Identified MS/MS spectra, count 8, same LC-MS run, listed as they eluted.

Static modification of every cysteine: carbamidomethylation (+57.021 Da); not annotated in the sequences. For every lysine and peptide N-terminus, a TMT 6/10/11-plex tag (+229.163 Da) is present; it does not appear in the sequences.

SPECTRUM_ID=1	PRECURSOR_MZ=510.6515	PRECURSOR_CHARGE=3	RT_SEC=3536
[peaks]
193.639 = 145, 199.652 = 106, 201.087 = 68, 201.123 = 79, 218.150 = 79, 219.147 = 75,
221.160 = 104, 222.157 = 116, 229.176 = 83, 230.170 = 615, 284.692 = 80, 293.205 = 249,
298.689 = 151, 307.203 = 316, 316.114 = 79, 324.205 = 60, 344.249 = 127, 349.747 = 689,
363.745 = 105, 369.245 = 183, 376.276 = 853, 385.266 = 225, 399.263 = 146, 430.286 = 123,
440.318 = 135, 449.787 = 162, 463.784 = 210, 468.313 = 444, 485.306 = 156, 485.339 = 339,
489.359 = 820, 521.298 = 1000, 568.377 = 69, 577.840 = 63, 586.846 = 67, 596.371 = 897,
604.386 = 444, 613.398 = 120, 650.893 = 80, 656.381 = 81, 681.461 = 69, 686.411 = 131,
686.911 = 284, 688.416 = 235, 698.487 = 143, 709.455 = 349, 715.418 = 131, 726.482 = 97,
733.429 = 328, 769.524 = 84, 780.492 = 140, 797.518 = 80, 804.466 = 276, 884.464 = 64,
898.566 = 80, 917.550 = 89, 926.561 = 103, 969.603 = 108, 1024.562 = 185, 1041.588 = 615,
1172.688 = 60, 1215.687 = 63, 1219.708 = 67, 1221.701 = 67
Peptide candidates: {"RVQLAEDLK": 0.99}
PTMs: only the fixed ones
Elemental formula: C62[13C]8H122N16[15N]2O19
Mass error: -1.0 ppm
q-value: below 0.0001
Measured neutral mass: 1528.933 Da
Identified fragments: 376.276: y1; 489.359: y2; 604.386: y3; 733.429: y4; 804.466: y5; 917.550: y6; 193.639: b1(2+); 485.339: b2; 613.398: b3; 307.203: b3(2+); 726.482: b4; 363.745: b4(2+); 797.518: b5; 399.263: b5(2+); 926.561: b6; 463.784: b6(2+); 1041.588: b7; 521.298: b7(2+); 577.840: b8(2+); 715.418: y4-H2O; 468.313: b2-NH3; 596.371: b3-NH3; 298.689: b3-NH3(2+); 709.455: b4-NH3; 780.492: b5-NH3; 1024.562: b7-NH3; 698.487: a4; 769.524: a5; 898.566: a6; 201.087: int. AE; 316.114: int. AED; 230.170: intact tag

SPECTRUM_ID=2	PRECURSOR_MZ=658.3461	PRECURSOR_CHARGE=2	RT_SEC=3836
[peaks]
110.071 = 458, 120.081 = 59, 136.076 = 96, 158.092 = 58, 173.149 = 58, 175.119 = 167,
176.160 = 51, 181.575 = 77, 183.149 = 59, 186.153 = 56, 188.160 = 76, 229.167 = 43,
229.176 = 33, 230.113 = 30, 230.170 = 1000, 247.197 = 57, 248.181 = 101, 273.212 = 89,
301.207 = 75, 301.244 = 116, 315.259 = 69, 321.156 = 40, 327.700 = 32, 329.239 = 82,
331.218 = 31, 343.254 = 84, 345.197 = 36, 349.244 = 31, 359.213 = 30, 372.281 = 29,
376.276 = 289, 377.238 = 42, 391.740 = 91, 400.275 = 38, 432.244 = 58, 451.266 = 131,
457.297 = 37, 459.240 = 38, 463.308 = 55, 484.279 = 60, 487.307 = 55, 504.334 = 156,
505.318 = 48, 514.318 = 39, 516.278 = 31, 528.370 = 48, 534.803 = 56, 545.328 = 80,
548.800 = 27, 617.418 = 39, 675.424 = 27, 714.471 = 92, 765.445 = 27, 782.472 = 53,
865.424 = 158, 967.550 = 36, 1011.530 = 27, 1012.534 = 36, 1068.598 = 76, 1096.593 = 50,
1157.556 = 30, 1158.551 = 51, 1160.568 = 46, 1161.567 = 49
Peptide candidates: {"FTQSGDLYR": 0.90}
PTMs: only the fixed ones
Elemental formula: C56[13C]4H91N14[15N]O18
Mass error: +0.4 ppm
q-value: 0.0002
Measured neutral mass: 1314.678 Da
Identified fragments: 175.119: y1; 451.266: y3; 377.238: b1; 865.424: b6; 158.092: y1-NH3; 321.156: y2-NH3; 349.244: a1; 120.081: Imm-F; 136.076: Imm-Y; 230.170: intact tag

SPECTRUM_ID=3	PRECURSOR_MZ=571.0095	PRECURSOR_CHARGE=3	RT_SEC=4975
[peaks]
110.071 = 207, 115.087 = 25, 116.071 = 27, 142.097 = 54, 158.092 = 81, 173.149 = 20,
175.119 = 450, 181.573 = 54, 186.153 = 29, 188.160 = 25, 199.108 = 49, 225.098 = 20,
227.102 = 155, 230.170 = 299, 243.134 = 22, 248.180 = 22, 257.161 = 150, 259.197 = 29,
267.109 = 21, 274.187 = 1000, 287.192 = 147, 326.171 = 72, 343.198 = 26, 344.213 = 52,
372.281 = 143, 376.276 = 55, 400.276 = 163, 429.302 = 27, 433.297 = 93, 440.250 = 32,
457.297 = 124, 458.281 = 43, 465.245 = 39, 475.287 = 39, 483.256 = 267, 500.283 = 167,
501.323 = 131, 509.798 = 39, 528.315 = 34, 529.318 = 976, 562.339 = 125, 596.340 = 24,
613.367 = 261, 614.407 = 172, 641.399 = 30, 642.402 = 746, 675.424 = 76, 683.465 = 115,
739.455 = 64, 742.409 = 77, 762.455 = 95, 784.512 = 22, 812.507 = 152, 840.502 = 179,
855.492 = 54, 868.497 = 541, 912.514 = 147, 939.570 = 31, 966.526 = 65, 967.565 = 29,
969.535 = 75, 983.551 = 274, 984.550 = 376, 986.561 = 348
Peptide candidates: {"NLLLEHSLEGK": 0.90}
PTMs: only the fixed ones
Elemental formula: C71[13C]8H133N17[15N]2O22
Mass error: -0.9 ppm
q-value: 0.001
Measured neutral mass: 1710.007 Da
Identified fragments: 376.276: y1; 433.297: y2; 562.339: y3; 675.424: y4; 762.455: y5; 344.213: b1; 457.297: b2; 683.465: b4; 812.507: b5; 475.287: b6(2+); 509.798: b7-H2O(2+); 429.302: a2; 784.512: a5; 110.071: Imm-H; 230.170: intact tag
Probably mixed in: GIEIPEVR/2 at m/z 571.34, with 175.119: y1; 274.187: y2; 400.276: b2; 500.283: y4; 529.318: b3; 613.367: y5; 642.402: b4; 739.455: b5; 742.409: y6; 855.492: y7; 868.497: b6; 967.565: b7

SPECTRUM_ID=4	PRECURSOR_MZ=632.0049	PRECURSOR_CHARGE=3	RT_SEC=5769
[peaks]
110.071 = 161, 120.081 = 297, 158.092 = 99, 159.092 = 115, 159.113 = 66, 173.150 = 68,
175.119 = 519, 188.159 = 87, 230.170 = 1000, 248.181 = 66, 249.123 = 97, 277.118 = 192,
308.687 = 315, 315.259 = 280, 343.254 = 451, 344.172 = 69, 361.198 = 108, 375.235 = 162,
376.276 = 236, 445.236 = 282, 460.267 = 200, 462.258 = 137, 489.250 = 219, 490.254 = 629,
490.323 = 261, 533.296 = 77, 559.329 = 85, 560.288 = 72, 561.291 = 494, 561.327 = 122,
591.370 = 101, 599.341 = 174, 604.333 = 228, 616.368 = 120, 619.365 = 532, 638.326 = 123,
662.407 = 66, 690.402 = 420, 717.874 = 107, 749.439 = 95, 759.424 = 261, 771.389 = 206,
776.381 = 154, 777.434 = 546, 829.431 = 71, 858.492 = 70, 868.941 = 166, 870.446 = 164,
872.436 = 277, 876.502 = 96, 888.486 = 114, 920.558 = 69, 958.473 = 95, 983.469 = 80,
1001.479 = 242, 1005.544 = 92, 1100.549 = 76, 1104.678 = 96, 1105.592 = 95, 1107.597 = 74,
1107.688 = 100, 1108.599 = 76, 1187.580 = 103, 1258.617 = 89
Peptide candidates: {"LFEASVETGDRVWR": 0.99}
PTMs: only the fixed ones
Elemental formula: C82[13C]4H133N22[15N]O25
Mass error: -1.0 ppm
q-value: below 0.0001
Measured neutral mass: 1892.993 Da
Identified fragments: 175.119: y1; 361.198: y2; 460.267: y3; 616.368: y4; 308.687: y4(2+); 445.236: y7(2+); 638.326: y11(2+); 776.381: y13(2+); 343.254: b1; 490.323: b2; 619.365: b3; 690.402: b4; 777.434: b5; 876.502: b6; 1005.544: b7; 717.874: b11(2+); 158.092: y1-NH3; 344.172: y2-NH3; 599.341: y4-NH3; 771.389: y6-NH3; 872.436: y7-NH3; 1001.479: y8-NH3; 1100.549: y9-NH3; 1187.580: y10-NH3; 1258.617: y11-NH3; 759.424: b5-H2O; 858.492: b6-H2O; 315.259: a1; 591.370: a3; 662.407: a4; 749.439: a5; 249.123: int. FE-CO; 277.118: int. FE; 120.081: Imm-F; 159.092: Imm-W; 230.170: intact tag

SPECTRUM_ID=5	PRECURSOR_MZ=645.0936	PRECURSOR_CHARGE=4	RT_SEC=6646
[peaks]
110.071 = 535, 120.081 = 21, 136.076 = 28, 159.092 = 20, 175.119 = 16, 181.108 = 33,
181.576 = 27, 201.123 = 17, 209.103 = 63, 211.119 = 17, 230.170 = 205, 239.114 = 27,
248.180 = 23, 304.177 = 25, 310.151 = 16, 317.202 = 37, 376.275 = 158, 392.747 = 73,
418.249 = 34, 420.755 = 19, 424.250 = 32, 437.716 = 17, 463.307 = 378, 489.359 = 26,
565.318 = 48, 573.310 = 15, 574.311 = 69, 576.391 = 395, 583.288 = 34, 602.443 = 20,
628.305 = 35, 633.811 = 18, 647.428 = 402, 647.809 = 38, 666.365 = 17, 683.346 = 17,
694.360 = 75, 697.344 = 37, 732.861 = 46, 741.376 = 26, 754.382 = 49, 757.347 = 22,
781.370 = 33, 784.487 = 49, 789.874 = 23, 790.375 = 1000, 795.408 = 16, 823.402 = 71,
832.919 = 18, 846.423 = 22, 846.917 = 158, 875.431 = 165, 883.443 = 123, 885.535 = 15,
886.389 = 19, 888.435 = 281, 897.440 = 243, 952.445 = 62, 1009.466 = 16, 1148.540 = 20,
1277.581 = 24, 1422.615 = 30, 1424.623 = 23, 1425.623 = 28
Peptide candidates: {"STFEEEGREVADITHALSK": 0.99}
PTMs: only the fixed ones
Elemental formula: C106[13C]8H183N27[15N]2O38
Mass error: -1.4 ppm
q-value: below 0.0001
Measured neutral mass: 2576.345 Da
Identified fragments: 376.275: y1; 463.307: y2; 576.391: y3; 647.428: y4; 784.487: y5; 392.747: y5(2+); 885.535: y6; 317.202: b1; 418.249: b2; 565.318: b3; 694.360: b4; 823.402: b5; 952.445: b6; 1009.466: b7; 583.288: b8(2+); 647.809: b9(2+); 697.344: b10(2+); 732.861: b11(2+); 790.375: b12(2+); 846.917: b13(2+); 897.440: b14(2+); 1148.540: b8-NH3; 1277.581: b9-NH3; 781.370: b12-H2O(2+); 888.435: b14-H2O(2+); 666.365: a4; 795.408: a5; 181.108: int. HA-CO; 201.123: int. LS; 209.103: int. HA; 211.119: int. TH-CO; 239.114: int. TH; 310.151: int. THA; 110.071: Imm-H; 120.081: Imm-F; 230.170: intact tag

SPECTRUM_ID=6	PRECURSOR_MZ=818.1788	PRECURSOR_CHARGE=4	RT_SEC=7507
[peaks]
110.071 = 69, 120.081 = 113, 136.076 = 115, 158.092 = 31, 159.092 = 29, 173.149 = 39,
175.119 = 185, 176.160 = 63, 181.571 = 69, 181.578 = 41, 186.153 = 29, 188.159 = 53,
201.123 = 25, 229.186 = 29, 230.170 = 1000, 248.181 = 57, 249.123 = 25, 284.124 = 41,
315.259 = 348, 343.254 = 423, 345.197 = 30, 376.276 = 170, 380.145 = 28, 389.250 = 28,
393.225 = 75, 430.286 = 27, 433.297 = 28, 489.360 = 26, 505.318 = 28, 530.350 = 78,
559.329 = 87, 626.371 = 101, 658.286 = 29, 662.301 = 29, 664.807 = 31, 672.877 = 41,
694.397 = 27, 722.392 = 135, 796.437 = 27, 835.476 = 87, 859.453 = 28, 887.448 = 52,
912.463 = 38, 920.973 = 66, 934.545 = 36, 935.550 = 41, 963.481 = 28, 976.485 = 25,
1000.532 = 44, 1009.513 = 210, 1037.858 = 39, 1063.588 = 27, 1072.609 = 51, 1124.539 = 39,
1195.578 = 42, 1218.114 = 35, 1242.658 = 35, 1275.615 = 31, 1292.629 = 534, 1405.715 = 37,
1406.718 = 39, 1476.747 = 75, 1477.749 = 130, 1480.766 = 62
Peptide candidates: {"ISEYIVEFEGNREEPGKWEELTR as its M+1 isotope": 0.90}
PTMs: only the fixed ones
Elemental formula: C141[13C]8H228N34[15N]2O46
Measured neutral mass: 3268.686 Da (M+1 peak)
Identified fragments: 175.119: y1; 389.250: y3; 672.877: y9(2+); 343.254: b1; 430.286: b2; 559.329: b3; 722.392: b4; 835.476: b5; 934.545: b6; 1063.588: b7; 158.092: y1-NH3; 315.259: a1; 694.397: a4; 284.124: int. EPG; 380.145: int. SEY; 120.081: Imm-F; 136.076: Imm-Y; 159.092: Imm-W; 230.170: intact tag; 935.550: b6 iso1

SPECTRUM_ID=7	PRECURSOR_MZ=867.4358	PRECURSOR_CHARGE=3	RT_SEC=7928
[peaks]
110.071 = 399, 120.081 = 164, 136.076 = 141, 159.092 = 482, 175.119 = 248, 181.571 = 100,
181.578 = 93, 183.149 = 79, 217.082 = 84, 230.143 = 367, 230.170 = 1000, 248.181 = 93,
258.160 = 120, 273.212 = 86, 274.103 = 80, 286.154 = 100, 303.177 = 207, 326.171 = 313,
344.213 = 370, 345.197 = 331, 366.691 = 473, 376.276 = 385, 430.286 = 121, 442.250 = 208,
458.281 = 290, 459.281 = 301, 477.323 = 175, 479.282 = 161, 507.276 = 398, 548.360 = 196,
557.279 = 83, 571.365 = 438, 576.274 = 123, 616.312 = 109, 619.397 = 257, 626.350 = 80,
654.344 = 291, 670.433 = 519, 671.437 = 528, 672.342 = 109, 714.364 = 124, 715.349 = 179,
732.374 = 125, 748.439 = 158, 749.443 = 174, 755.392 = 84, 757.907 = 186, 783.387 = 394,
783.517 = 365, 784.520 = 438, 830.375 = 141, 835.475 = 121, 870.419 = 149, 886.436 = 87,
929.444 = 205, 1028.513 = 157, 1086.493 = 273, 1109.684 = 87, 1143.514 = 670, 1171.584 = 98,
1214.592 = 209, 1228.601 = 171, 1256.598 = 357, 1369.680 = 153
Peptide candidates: {"NYFESTDGLIWVVDSADRQR": 0.99}
PTMs: only the fixed ones
Elemental formula: C112[13C]4H175N30[15N]O37
Mass error: -0.5 ppm
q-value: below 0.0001
Measured neutral mass: 2599.286 Da
Identified fragments: 175.119: y1; 303.177: y2; 459.281: y3; 230.143: y3(2+); 732.374: y6; 366.691: y6(2+); 616.312: y10(2+); 757.907: y13(2+); 344.213: b1; 507.276: b2; 654.344: b3; 783.387: b4; 870.419: b5; 1086.493: b7; 1143.514: b8; 1256.598: b9; 1369.680: b10; 286.154: y2-NH3; 442.250: y3-NH3; 557.279: y4-NH3; 714.364: y6-H2O; 715.349: y6-NH3; 830.375: y7-NH3; 929.444: y8-NH3; 1028.513: y9-NH3; 1214.592: y10-NH3; 479.282: a2; 626.350: a3; 755.392: a4; 1228.601: a9; 217.082: int. ES; 274.103: int. TDG; 120.081: Imm-F; 136.076: Imm-Y; 159.092: Imm-W; 230.170: intact tag
Probably mixed in: DILVLPLDLTDTSSHEAATK/3 at m/z 866.49, with 376.276: y1; 458.281: b2; 477.323: y2; 548.360: y3; 571.365: b3; 619.397: y4; 670.433: b4; 748.439: y5; 783.517: b5

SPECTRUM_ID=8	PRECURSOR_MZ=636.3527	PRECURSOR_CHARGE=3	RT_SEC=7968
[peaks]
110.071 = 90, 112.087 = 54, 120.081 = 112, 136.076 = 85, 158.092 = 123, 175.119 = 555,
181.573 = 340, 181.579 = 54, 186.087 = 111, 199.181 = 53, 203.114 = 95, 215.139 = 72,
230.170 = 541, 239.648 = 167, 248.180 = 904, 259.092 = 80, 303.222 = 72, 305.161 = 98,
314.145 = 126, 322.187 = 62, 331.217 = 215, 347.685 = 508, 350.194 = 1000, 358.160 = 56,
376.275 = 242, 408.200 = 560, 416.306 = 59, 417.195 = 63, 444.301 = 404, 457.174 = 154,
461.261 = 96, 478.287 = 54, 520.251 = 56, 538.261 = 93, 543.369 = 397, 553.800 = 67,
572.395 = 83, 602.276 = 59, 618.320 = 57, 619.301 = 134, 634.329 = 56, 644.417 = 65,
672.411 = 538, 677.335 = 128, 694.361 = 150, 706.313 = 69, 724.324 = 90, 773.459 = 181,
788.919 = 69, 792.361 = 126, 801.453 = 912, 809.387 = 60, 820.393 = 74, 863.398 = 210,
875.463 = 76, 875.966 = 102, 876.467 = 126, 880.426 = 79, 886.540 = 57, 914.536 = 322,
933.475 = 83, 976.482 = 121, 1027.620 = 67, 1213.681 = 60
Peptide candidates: {"TIVEELLADSEFRR": 0.95, "TIVEELLADSERFR": 0.05}
The peaks leave doubt about the order of one residue pair.
PTMs: only the fixed ones
Elemental formula: C81[13C]4H140N21[15N]O27
Mass error: -0.0 ppm
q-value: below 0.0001
Measured neutral mass: 1906.036 Da
Identified fragments, assuming the first: 175.119: y1; 478.287: y3; 239.648: y3(2+); 694.361: y5; 347.685: y5(2+); 809.387: y6; 880.426: y7; 553.800: y9(2+); 618.320: y10(2+); 788.919: y13(2+); 331.217: b1; 444.301: b2; 543.369: b3; 672.411: b4; 801.453: b5; 914.536: b6; 1027.620: b7; 1213.681: b9; 158.092: y1-NH3; 461.261: y3-NH3; 677.335: y5-NH3; 792.361: y6-NH3; 863.398: y7-NH3; 976.482: y8-NH3; 303.222: a1; 416.306: a2; 644.417: a4; 773.459: a5; 886.540: a6; 259.092: int. EE; 358.160: int. VEE; 520.251: int. SEFR; 112.087: Imm-R-NH3; 120.081: Imm-F; 230.170: intact tag

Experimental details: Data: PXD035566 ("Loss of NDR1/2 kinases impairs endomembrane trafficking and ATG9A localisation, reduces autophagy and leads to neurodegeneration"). In terms of species, the sample is from Mus musculus. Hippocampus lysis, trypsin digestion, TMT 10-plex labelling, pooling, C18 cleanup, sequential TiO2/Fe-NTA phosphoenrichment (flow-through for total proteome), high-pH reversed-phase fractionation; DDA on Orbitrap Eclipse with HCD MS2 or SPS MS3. Conditions of this sample: strain: C57BL/6J background; material: hippocampus; time: postnatal day 20; extract: total proteome (phospho-enrichment flow-through), high-pH reversed-phase fraction; tmt mix: 5 control and 5 Ndr1/2 double knockout hippocampi; fraction: high-pH fraction 4. Digestion: trypsin. Which instrument and fragmentation? Orbitrap Eclipse and HCD.